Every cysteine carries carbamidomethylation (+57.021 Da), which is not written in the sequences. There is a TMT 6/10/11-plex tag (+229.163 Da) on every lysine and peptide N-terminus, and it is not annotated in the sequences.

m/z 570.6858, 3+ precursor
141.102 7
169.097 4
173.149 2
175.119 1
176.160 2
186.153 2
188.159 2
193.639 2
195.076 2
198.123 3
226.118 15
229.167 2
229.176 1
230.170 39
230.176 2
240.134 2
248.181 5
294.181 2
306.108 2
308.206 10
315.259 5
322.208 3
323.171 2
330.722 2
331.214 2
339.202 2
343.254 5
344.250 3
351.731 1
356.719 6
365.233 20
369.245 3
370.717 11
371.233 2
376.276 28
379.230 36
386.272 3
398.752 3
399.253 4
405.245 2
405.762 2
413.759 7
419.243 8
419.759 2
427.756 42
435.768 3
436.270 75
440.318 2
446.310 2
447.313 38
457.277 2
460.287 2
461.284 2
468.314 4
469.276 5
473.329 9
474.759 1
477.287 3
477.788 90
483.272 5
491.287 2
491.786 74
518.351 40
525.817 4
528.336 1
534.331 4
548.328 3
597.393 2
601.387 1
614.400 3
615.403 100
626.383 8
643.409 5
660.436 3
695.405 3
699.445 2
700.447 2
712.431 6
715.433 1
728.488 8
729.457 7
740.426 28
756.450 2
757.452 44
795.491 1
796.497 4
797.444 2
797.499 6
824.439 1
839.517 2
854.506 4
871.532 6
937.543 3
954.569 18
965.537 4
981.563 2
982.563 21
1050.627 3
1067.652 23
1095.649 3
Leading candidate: RVTGNPQLPAAK
Posterior probability: 99%
Modifications: only the fixed ones | Chemical formula: C70[13C]8H134N20[15N]2O20 | Calculated mass: 1709.0354 Da | Error: +0.1 ppm | Matched intensity: 66% | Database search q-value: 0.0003 | Precursor neutral mass: 1709.036 Da | Stretches of unproven order: V2-G4
Fragment ions:
141.102 → internal-PA-CO
169.097 → internal-PA
193.639 → b1++
198.123 → internal-PQ-CO
226.118 → internal-PQ
230.170 → tag ion
240.134 → internal-PAA
308.206 → y4++
322.208 → b4++
339.202 → internal-PQL
370.717 → b5-NH3++
376.276 → y1+
379.230 → b5++
386.272 → b1+
419.243 → b6-NH3++
427.756 → b6++
447.313 → y2+
468.314 → b2-NH3+
483.272 → b7-NH3++
491.786 → b7++
518.351 → y3+
525.817 → y8-NH3++
534.331 → y8++
548.328 → b8++
597.393 → y4-H2O+
615.403 → y4+
626.383 → b4-NH3+
643.409 → b4+
728.488 → y5+
729.457 → a5+
740.426 → b5-NH3+
757.452 → b5+
839.517 → y6-NH3+
854.506 → b6+
954.569 → a7+
965.537 → b7-NH3+
982.563 → b7+
1067.652 → y8+
1095.649 → b8+

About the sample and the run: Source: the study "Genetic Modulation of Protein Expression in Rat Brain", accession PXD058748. Origin (species): Rattus norvegicus. Sample details: material: whole brain. Protease: trypsin. Fragmentation by HCD; spectra measured on Orbitrap Fusion.